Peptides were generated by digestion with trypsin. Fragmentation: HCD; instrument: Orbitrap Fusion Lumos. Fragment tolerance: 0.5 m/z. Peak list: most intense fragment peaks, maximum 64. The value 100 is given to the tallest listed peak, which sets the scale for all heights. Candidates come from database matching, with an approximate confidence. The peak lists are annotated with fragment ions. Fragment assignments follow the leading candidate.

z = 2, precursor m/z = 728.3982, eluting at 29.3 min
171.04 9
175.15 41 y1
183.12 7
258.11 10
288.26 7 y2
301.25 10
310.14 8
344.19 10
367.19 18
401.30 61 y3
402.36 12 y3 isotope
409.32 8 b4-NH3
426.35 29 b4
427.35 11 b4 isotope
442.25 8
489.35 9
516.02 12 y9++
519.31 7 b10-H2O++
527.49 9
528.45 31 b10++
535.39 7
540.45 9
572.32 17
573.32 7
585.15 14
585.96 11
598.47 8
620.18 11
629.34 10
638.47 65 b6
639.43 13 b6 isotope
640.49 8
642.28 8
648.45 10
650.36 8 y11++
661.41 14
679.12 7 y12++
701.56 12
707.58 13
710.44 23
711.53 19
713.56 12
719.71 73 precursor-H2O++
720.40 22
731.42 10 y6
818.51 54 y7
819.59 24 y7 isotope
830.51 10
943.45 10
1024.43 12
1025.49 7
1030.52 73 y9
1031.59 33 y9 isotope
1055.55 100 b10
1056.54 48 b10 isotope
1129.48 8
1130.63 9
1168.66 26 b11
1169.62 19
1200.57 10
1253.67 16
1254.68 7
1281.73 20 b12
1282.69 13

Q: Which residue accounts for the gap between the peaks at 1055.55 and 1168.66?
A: Gap: 113.11 | Match: leucine or isoleucine (L/I) | Residue mass: 113.08

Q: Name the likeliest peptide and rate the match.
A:
  VGIRPDSQSDIIR (firm)

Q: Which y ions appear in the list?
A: y1, y2, y3, y6, y7, y9, y11 and y12.